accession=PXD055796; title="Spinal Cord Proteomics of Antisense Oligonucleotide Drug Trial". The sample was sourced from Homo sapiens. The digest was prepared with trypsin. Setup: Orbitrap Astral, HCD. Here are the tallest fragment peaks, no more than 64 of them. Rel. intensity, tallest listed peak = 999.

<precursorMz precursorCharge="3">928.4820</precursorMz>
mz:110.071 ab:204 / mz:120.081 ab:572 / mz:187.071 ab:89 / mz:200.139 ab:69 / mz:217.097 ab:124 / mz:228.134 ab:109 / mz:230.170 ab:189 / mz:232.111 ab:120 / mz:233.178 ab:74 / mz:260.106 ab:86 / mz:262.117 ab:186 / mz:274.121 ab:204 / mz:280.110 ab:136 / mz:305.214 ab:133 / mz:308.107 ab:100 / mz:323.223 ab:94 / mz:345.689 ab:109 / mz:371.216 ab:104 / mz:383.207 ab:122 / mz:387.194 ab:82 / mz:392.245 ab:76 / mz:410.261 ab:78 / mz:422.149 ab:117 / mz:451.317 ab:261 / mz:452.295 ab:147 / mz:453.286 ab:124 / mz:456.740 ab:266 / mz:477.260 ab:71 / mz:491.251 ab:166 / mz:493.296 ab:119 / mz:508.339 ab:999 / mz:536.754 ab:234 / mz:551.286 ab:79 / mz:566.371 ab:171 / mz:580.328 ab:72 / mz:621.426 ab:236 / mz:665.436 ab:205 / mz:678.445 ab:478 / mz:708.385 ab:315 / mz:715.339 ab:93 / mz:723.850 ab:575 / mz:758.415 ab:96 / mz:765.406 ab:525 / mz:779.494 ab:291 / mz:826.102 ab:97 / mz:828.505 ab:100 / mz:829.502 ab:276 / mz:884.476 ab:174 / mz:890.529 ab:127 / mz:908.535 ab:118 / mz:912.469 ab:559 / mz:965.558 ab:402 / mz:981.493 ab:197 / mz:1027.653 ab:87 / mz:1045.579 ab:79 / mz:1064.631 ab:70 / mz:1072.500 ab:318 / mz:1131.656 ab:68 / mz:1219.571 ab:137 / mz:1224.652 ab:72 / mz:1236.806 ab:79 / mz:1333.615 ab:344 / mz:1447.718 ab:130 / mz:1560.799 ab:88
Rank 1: (tmtpro)-STSQGFC(cam)FNILC(cam)VGETGIGK(tmtpro)
Confidence in the match: 99%
Calculated monoisotopic mass: 2782.4279 Da | Mass error: -1.3 ppm | Matched intensity: 62% | Taxon: Homo sapiens | Order not shown by the fragments: none
Fragment ions:
mz:110.071 ab:204 <n/a> / mz:120.081 ab:572 <F immonium> / mz:187.071 ab:89 <int. GE> / mz:200.139 ab:69 <int. NI-CO> / mz:217.097 ab:124 <n/a> / mz:228.134 ab:109 <int. NI> / mz:230.170 ab:189 <n/a> / mz:232.111 ab:120 <int. C(cam)V-CO> / mz:233.178 ab:74 <n/a> / mz:260.106 ab:86 <int. C(cam)V> / mz:262.117 ab:186 <int. FN> / mz:274.121 ab:204 <int. LC(cam)> / mz:280.110 ab:136 <int. FC(cam)-CO> / mz:305.214 ab:133 <cleaved tag> / mz:308.107 ab:100 <int. FC(cam)> / mz:323.223 ab:94 <n/a> / mz:345.689 ab:109 <n/a> / mz:371.216 ab:104 <n/a> / mz:383.207 ab:122 <n/a> / mz:387.194 ab:82 <n/a> / mz:392.245 ab:76 <b1> / mz:410.261 ab:78 <n/a> / mz:422.149 ab:117 <int. C(cam)FN> / mz:451.317 ab:261 <y1> / mz:452.295 ab:147 <n/a> / mz:453.286 ab:124 <n/a> / mz:456.740 ab:266 <n/a> / mz:477.260 ab:71 <n/a> / mz:491.251 ab:166 <n/a> / mz:493.296 ab:119 <b2> / mz:508.339 ab:999 <y2> / mz:536.754 ab:234 <n/a> / mz:551.286 ab:79 <n/a> / mz:566.371 ab:171 <n/a> / mz:580.328 ab:72 <b3> / mz:621.426 ab:236 <y3> / mz:665.436 ab:205 <n/a> / mz:678.445 ab:478 <y4> / mz:708.385 ab:315 <b4> / mz:715.339 ab:93 <n/a> / mz:723.850 ab:575 <n/a> / mz:758.415 ab:96 <n/a> / mz:765.406 ab:525 <b5> / mz:779.494 ab:291 <y5> / mz:826.102 ab:97 <n/a> / mz:828.505 ab:100 <n/a> / mz:829.502 ab:276 <n/a> / mz:884.476 ab:174 <a6> / mz:890.529 ab:127 <y6-H2O> / mz:908.535 ab:118 <y6> / mz:912.469 ab:559 <b6> / mz:965.558 ab:402 <y7> / mz:981.493 ab:197 <n/a> / mz:1027.653 ab:87 <n/a> / mz:1045.579 ab:79 <n/a> / mz:1064.631 ab:70 <y8> / mz:1072.500 ab:318 <b7> / mz:1131.656 ab:68 <n/a> / mz:1219.571 ab:137 <b8> / mz:1224.652 ab:72 <y9> / mz:1236.806 ab:79 <n/a> / mz:1333.615 ab:344 <b9> / mz:1447.718 ab:130 <n/a> / mz:1560.799 ab:88 <n/a>